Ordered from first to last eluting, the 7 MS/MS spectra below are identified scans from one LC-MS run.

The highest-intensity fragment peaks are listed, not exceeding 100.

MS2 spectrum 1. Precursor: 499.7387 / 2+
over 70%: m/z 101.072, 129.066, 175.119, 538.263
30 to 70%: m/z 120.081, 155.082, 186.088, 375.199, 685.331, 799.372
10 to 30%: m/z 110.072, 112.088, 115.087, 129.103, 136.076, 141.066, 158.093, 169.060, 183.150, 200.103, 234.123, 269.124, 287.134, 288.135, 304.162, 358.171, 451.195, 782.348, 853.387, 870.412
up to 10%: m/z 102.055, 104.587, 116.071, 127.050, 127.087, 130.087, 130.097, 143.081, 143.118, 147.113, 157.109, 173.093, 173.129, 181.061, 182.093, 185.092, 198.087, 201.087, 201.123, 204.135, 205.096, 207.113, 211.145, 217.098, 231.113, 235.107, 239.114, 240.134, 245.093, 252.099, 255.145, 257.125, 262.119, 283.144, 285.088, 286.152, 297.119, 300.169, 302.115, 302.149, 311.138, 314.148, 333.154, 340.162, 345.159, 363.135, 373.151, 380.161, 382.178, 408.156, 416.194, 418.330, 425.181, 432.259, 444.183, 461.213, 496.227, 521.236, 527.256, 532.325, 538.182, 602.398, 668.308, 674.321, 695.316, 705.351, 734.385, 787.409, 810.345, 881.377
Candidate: GAANFYAER (confident)
Modifications: none
Formula: C44H63N13O14
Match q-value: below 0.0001
Taxon: Bordetella bronchiseptica
Observed mass: 997.463 Da
Labelled peaks:
101.07	a2
102.06	imm. E
112.09	imm. R-NH3
115.09	internal-AA-CO
120.08	imm. F
129.07	b2
136.08	imm. Y
143.08	internal-AA
157.11	y1-H2O
158.09	y1-NH3
173.09	internal-AE-CO
175.12	y1
182.09	b3-H2O
186.09	internal-AN
200.10	b3
201.09	internal-AE
207.11	internal-YA-CO
234.12	internal-NF-CO
235.11	internal-YA
257.13	internal-AAN
262.12	internal-NF
283.14	internal-FY-CO
286.15	y2-H2O
287.13	y2-NH3
297.12	b4-NH3
304.16	y2
311.14	internal-FY
314.15	b4
333.15	internal-ANF
358.17	y3-NH3
375.20	y3
382.18	internal-FYA
425.18	internal-NFY
461.21	b5
521.24	y4-NH3
538.26	y4
668.31	y5-NH3
685.33	y5
695.32	b7
782.35	y6-NH3
799.37	y6
853.39	y7-NH3
870.41	y7

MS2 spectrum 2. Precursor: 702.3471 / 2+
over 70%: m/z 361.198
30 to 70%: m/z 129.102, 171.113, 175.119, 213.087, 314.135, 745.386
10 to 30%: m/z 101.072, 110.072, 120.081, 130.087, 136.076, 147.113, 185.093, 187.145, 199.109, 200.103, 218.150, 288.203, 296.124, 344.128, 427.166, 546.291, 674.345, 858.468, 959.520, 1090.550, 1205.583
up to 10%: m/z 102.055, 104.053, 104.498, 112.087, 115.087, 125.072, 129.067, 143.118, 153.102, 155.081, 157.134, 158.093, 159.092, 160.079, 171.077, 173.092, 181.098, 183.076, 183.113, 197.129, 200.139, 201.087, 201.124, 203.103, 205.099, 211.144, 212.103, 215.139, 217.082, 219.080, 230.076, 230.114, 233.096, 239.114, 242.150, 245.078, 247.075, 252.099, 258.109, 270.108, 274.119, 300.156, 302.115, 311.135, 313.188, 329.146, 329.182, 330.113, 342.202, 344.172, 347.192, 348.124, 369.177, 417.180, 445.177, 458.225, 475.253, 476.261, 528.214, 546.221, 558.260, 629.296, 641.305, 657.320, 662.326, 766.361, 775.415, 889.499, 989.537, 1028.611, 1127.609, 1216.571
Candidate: TPDMTLAQAQEAK (confident)
Modifications: none
Formula: C58H98N16O22S
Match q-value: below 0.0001
Taxon: Bordetella bronchiseptica
Observed mass: 1402.680 Da
Labelled peaks:
101.07	imm. Q
102.06	imm. E
104.05	imm. M
129.10	y1-H2O
130.09	y1-NH3
147.11	y1
171.11	a2
181.10	b2-H2O
199.11	b2
200.14	y2-H2O
201.12	y2-NH3
218.15	y2
296.12	b3-H2O
311.14	internal-AQE-H2O
313.19	internal-LAQ
314.14	b3
329.15	internal-AQE
329.18	y3-H2O
330.11	internal-DMT-H2O
344.13	internal-PDM
347.19	y3
348.12	internal-DMT
417.18	a4
427.17	b4-H2O
445.18	b4
458.23	y4-NH3
475.25	y4
528.21	b5-H2O
546.22	b5
546.29	y5
558.26	internal-PDMTL
629.30	internal-PDMTLA
641.31	b6-H2O
657.32	y6-NH3
674.35	y6
745.39	y7
858.47	y8
959.52	y9
1090.55	y10
1205.58	y11

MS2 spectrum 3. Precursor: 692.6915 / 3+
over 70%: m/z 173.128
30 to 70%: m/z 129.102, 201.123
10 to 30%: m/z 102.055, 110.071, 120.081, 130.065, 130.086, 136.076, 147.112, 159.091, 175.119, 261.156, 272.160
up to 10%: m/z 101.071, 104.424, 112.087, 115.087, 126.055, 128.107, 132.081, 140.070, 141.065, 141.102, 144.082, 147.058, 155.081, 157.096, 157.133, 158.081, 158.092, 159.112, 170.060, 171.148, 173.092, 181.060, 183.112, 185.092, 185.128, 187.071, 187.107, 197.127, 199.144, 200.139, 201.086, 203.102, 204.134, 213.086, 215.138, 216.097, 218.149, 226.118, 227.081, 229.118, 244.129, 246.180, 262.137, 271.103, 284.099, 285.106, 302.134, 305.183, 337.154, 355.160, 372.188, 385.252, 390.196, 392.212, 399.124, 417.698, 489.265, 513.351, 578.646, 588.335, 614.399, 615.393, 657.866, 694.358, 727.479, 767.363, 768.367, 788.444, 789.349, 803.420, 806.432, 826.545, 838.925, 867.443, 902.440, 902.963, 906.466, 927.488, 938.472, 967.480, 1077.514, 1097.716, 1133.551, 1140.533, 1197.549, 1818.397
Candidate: SLAESM[Oxidation]RPTLGETVVVENK (fairly confident)
Modifications: oxidation on M6
Formula: C87H150N24O32S
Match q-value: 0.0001
Taxon: Bordetella bronchiseptica
Observed mass: 2075.053 Da
Labelled peaks:
102.06	imm. E
112.09	imm. R-NH3
129.10	y1-H2O
130.09	y1-NH3
147.11	y1
173.13	a2
183.11	b2-H2O
201.12	b2
244.13	y2-NH3
261.16	y2
272.16	b3
372.19	y3-H2O
390.20	y3
489.27	y4
588.34	y5
788.44	y7
902.96	y16^2
938.47	y17^2
Probable co-eluting peptide: ETTEANRPTATPPQSSSALVITKPLR [z=4] - y1 175.12, y3 385.25, y4 513.35, y5 614.40, y6 727.48, y7 826.55

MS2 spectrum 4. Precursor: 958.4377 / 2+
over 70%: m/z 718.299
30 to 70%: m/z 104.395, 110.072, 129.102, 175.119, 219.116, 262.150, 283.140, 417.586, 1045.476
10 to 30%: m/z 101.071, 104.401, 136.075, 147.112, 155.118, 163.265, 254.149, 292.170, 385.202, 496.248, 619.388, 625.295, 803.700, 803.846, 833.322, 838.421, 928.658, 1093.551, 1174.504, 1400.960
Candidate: M[Oxidation]VPGQNVEIVDPEDDSR (fairly confident)
Modifications: oxidation on M1
Formula: C78H126N22O32S
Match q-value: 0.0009
Taxon: Bordetella bronchiseptica
Observed mass: 1914.861 Da
Labelled peaks:
101.07	imm. Q
175.12	y1
219.12	a2
254.15	internal-VPG
262.15	y2
283.14	internal-PGQ
496.25	internal-PGQNV
625.30	internal-PGQNVE
718.30	y6
833.32	y7
1045.48	y9
1174.50	y10

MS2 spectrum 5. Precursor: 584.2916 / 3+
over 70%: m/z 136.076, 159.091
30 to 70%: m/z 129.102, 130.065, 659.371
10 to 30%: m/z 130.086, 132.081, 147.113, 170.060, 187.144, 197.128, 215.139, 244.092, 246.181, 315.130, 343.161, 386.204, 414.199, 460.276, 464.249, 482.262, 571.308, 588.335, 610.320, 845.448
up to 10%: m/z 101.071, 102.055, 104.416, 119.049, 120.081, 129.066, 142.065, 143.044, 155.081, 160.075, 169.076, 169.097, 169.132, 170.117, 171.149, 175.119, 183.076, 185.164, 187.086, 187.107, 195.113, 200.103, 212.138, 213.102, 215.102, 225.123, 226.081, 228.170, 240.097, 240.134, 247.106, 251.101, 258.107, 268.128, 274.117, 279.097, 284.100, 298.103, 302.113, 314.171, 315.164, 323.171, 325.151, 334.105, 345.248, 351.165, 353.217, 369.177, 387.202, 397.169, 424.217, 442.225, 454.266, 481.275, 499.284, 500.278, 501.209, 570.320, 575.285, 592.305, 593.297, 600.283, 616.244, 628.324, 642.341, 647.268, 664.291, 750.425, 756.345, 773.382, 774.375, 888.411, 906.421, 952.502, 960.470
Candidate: EIKEQYDWAQDVVK (confident)
Modifications: none
Formula: C79H119N19O26
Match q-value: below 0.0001
Taxon: Bordetella bronchiseptica
Observed mass: 1749.853 Da
Labelled peaks:
101.07	imm. Q
102.06	a1
129.10	y1-H2O
130.09	y1-NH3
136.08	imm. Y
147.11	y1
159.09	imm. W
187.11	internal-DV-CO
200.10	internal-AQ
215.10	internal-DV
215.14	a2
225.12	b2-H2O
228.17	y2-H2O
240.10	internal-EQ-H2O
244.09	internal-QD
246.18	y2
251.10	internal-YD-CO
258.11	internal-EQ
274.12	internal-DW-CO
279.10	internal-YD
302.11	internal-DW
314.17	internal-DVV
315.13	internal-AQD
343.16	internal-QDV
345.25	y3
353.22	b3-H2O
386.20	internal-KEQ
414.20	internal-AQDV
460.28	y4
482.26	b4-H2O
499.28	internal-IKEQ
501.21	internal-DWAQ
570.32	y5-H2O
571.31	y5-NH3
588.34	y5
610.32	b5-H2O
628.32	b5
642.34	y6-NH3
659.37	y6
773.38	b6-H2O
845.45	y7
888.41	b7-H2O
906.42	b7
960.47	y8

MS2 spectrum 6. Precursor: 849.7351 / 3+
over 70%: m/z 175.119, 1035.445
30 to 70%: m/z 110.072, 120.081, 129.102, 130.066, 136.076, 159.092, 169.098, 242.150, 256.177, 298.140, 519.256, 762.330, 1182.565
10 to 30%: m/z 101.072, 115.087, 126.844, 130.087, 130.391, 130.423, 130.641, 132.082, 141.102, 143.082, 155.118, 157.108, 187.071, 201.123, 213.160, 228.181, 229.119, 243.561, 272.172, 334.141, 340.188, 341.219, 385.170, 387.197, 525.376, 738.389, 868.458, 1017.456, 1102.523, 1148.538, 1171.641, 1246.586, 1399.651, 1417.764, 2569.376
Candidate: RVPLEESGM[Oxidation]SPAEIWSNESQER (fairly confident)
Modifications: oxidation on M9
Formula: C106H167N31O40S
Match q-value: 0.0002
Taxon: Bordetella bronchiseptica
Observed mass: 2546.183 Da
Labelled peaks:
101.07	imm. Q
120.08	b2-NH3^2
157.11	y1-H2O
159.09	imm. W
175.12	y1
228.18	a2
256.18	b2
298.14	internal-PAE
340.19	internal-PLE
385.17	internal-SPAE
519.26	y4
762.33	y6
868.46	b8
1017.46	y8-H2O
1035.45	y8
1102.52	b10
1148.54	y9
1182.57	b11-NH3
1399.65	b13

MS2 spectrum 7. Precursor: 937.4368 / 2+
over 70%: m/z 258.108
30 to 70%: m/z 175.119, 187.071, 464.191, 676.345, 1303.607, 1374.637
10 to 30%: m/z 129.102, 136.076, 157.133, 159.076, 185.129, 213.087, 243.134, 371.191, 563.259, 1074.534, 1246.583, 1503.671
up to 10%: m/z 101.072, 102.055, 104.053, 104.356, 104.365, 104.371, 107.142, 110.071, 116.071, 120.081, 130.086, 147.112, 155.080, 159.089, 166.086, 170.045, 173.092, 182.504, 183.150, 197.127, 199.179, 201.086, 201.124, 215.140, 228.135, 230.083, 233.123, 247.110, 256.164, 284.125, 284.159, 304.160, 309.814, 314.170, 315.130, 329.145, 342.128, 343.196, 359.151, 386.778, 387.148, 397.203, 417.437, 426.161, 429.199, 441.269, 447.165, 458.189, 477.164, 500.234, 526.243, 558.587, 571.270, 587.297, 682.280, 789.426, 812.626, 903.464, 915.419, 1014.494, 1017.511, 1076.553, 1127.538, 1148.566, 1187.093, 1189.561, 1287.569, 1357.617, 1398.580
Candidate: DAALEAGGDGNNILVC[Carbamidomethyl]ER (confident)
Modifications: carbamidomethylation on C16
Formula: C75H124N24O30S
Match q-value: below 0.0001
Taxon: Bordetella bronchiseptica
Observed mass: 1872.859 Da
Labelled peaks:
102.06	imm. E
157.13	internal-AL-CO
159.08	a2
173.09	internal-EA-CO
175.12	y1
185.13	internal-AL
187.07	b2
201.09	internal-EA
215.14	internal-LE-CO
228.14	internal-NI
243.13	internal-LE
256.16	internal-AAL
258.11	b3
304.16	y2
314.17	internal-ALE
315.13	internal-EAGG
343.20	a4
371.19	b4
447.17	y3-NH3
464.19	y3
500.23	b5
563.26	y4
571.27	b6
676.35	y5
789.43	y6
903.46	y7
1017.51	y8
1074.53	y9
1189.56	y10
1246.58	y11
1303.61	y12
1357.62	y13-NH3
1374.64	y13
1503.67	y14

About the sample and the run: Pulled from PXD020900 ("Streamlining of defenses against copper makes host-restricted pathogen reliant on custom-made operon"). Sample: Bordetella bronchiseptica. Conditions of this sample: material: cells; medium: Stainer-Scholte medium. Digest: trypsin. Spectrometer: Q Exactive.